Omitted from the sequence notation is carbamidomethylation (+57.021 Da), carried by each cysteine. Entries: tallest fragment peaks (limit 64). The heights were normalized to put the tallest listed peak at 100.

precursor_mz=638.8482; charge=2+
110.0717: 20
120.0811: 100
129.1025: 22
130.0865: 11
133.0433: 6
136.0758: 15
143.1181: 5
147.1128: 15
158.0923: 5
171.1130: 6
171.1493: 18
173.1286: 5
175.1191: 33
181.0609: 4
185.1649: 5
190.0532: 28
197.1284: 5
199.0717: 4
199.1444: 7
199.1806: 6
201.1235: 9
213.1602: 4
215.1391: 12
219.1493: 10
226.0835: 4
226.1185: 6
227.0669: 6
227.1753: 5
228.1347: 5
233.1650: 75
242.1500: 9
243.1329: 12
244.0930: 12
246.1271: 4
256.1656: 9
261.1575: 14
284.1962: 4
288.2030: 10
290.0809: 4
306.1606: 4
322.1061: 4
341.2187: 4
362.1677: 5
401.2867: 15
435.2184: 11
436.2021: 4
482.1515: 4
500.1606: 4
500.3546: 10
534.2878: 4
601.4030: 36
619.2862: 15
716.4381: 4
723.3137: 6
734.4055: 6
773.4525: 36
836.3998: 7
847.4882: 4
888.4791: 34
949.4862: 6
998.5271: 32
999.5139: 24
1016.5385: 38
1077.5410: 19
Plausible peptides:
1. FIQDGDTVILR	99%
Chemical formula: C57H93N15O18
Error: -0.4 ppm
Share of listed intensity explained: 59%
Measured neutral mass: 1275.682 Da
Fragment ions: imm F = 120.08, a2 = 233.17, y9 = 1016.54, y5 = 601.40, y7 = 773.45, y8 = 888.48, y1 = 175.12, y9-H2O = 998.53, y9-NH3 = 999.51, y3 = 401.29, b2 = 261.16, QD internal = 244.09, y2 = 288.20, y4 = 500.35, IQ internal = 242.15, TV internal = 201.12, IL-CO internal = 199.18, TV-CO internal = 173.13, VI-CO internal = 185.16, y1-NH3 = 158.09, IL internal = 227.18, VI internal = 213.16

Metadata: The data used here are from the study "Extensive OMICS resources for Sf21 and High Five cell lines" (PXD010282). Species in the dataset: Spodoptera frugiperda and Trichoplusia ni. The sample: strain: Sf21; material: cells; extract: tryptic peptides, high pH reversed-phase prefractionated; method: MaxQuant Andromeda peak list, HCD FTMS. Enzymatic digestion was performed using trypsin. The peak lists were processed by MaxQuant, which moves fragments of known charge to their 1+ m/z.